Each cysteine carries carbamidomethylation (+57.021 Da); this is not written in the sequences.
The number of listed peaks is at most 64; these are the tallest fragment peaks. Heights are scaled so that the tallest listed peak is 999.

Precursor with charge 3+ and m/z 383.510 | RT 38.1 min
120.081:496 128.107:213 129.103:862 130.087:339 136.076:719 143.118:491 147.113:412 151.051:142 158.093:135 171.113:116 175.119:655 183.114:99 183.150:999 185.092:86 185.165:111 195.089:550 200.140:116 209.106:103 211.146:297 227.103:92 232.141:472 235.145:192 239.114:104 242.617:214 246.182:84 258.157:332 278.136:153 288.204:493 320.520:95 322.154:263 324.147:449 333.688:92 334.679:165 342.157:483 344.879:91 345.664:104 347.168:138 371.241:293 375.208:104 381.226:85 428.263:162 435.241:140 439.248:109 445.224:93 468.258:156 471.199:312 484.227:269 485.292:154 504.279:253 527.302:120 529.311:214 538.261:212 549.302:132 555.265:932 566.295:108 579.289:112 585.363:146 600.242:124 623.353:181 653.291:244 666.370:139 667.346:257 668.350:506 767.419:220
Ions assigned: {"175.119": "y1", "322.154": "y2", "435.241": "y3", "195.089": "b2", "342.157": "b3", "471.199": "b4", "600.242": "b5", "158.093": "y1-17", "258.157": "y2-64", "371.241": "y3-64", "324.147": "b3-18", "120.081": "F immonium"}
Match: HGFEENLM[+15.9949]R
Confidence: 0.99
Modifications: oxidation on M8
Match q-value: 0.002
Protein match: Lysozyme (P48816)
Residues: 33-41
Residues the ladder does not order: H1-G2

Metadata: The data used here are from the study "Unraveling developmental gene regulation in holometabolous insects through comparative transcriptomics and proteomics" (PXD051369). Organism(s): Bombyx mori. Digest: trypsin. The measurements used Orbitrap Exploris 480 as the mass spectrometer and HCD for fragmentation.